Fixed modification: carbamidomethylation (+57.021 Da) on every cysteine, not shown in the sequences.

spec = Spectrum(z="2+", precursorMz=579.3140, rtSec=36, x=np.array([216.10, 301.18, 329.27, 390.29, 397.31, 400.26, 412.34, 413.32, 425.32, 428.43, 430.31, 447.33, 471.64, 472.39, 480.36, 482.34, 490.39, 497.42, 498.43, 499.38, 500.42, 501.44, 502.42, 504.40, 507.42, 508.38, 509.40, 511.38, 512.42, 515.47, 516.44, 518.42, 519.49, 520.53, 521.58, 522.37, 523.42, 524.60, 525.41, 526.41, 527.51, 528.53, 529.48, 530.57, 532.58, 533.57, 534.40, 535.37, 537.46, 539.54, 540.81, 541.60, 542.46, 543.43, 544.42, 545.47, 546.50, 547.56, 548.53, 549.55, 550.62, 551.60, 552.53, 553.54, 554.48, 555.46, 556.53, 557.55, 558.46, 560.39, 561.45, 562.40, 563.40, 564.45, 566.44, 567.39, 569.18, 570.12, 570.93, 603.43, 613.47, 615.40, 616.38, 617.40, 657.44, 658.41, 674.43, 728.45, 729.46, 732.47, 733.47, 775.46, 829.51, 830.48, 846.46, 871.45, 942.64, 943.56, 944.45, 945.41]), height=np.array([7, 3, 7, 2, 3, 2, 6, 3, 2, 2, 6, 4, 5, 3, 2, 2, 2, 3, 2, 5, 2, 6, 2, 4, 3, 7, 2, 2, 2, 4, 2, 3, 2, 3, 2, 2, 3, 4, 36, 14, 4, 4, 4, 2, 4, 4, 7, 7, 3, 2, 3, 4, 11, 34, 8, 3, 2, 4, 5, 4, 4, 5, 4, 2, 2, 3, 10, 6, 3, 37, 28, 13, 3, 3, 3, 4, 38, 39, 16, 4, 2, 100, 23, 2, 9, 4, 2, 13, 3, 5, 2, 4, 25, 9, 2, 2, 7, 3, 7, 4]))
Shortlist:
#1 TNITIPQSQR, 0.99
PTMs: none; Molecular formula: C48H84N16O17; Monoisotopic mass: 1156.6200 Da; Precursor mass error: -5.7 ppm; Backbone bonds with an ion: 6 of 9; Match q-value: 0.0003; Residues the ladder does not order: T1-N2, S8-R10
Peaks accounted for: b2 (216.10), b3 (329.27), y3 (390.29), b4-H2O (412.34), b4 (430.31), y4 (518.42), b5-H2O (525.41), b5-H2O isotope (526.41), b5 (543.43), b5 isotope (544.42), precursor-H2O^2+ (570.12), y5 (615.40), y5 isotope (616.38), y6 (728.45), y6 isotope (729.46), y7 (829.51), y7 isotope (830.48), y8 (942.64), y8 isotope (943.56)

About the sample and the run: Protein digestion was performed with trypsin. The data come from LTQ Orbitrap Velos. Fragment m/z values are accurate only to about 0.5.